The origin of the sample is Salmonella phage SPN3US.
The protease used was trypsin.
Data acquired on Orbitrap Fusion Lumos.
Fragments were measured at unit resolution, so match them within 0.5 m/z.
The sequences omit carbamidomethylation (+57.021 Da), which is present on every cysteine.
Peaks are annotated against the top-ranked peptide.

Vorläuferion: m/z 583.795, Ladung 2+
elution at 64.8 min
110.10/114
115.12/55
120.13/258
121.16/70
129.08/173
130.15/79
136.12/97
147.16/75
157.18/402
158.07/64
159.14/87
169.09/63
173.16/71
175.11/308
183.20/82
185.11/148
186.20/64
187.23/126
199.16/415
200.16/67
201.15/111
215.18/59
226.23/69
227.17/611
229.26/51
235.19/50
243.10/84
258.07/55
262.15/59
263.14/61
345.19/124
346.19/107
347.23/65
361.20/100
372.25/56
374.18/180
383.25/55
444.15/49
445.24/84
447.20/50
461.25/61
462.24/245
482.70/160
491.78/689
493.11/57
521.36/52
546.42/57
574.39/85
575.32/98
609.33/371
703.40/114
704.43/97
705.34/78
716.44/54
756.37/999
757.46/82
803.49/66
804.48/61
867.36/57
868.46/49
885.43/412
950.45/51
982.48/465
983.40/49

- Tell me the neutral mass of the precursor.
  1165.575 Da, where the mass equals 2 times (m/z − 1.00728).

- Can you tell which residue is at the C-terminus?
  Arginine, i.e. R.

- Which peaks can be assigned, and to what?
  [(175.11, "y1 +R"), (361.20, "y3 +AD"), (462.24, "y4 +T"), (609.33, "y5 +F"), (756.37, "y6 +F"), (885.43, "y7 +E"), (982.48, "y8 +P"), (491.78, "y8(2+)"), (185.11, "b2 +AL"), (705.34, "b6"), (444.15, "y4-H2O"), (445.24, "y4-NH3"), (867.36, "y7-H2O"), (482.70, "y8-H2O(2+)"), (157.18, "a2"), (383.25, "a4"), (120.13, "imm. F"), (757.46, "y6 isotope"), (983.40, "y8 isotope")]

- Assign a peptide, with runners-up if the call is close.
  ALPEFFTADR
Certainty: near certain, 99%